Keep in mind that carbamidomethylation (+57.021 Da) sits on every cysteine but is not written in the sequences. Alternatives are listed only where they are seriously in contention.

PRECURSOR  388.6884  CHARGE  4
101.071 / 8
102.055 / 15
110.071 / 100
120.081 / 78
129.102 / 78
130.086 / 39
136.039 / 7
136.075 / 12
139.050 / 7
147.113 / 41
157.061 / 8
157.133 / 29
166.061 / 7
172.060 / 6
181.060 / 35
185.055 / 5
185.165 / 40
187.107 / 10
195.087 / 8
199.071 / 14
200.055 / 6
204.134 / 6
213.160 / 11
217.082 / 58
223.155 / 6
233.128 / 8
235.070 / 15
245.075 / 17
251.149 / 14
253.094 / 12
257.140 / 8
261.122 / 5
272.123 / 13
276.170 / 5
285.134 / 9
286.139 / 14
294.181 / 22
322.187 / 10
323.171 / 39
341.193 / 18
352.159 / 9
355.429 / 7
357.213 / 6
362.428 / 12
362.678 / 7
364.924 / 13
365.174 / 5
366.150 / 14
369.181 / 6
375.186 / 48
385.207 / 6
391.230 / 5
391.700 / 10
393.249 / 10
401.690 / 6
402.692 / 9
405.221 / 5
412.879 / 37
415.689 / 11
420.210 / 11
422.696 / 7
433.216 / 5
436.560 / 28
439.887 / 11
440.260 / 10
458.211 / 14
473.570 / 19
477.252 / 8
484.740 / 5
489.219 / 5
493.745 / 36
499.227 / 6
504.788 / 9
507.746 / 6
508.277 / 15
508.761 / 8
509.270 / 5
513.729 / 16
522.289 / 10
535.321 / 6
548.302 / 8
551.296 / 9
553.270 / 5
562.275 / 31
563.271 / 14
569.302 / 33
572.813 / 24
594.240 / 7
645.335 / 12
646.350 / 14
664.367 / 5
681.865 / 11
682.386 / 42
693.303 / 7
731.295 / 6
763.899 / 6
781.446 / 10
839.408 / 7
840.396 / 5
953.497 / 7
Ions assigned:
102.055 → imm(E)
110.071 → imm(H)
120.081 → imm(F)
129.102 → y1-H2O
130.086 → y1-NH3
147.113 → y1
195.087 → internal GH
217.082 → a2
223.155 → internal LH-CO
245.075 → b2
251.149 → internal LH
253.094 → internal HD
257.140 → internal HF-CO
276.170 → y2-H2O
285.134 → internal HF
294.181 → y2
322.187 → internal ALH
323.171 → y5 2+
352.159 → internal HDV
375.186 → y9 3+
391.700 → y6 2+
393.249 → y3
412.879 → y10 3+
420.210 → y7 2+
436.560 → y11 3+
484.740 → y8-H2O 2+
489.219 → internal HHDV
493.745 → y8 2+
499.227 → internal HDVF
508.277 → y4
513.729 → b9-H2O 2+
553.270 → y9-H2O 2+
562.275 → y9 2+
645.335 → y5
839.408 → y7
Candidate peptides:
#1 DEALHFGHHDVFK [99%]
Mods: none
Mass error: -1.4 ppm
Share of listed intensity explained: 54%
Bonds covered: 11 of 12
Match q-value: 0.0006
Observed mass: 1550.724 Da
Order taken from the database: D1-E2

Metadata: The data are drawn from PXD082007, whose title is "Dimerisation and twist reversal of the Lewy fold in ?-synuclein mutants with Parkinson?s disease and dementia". The analysed material came from Homo sapiens. The sample: material: brain; extract: sarkosyl-insoluble fraction; method: label-free LC-MS/MS, Q Exactive Plus. Protein cleavage by trypsin. Which fragmentation method? HCD.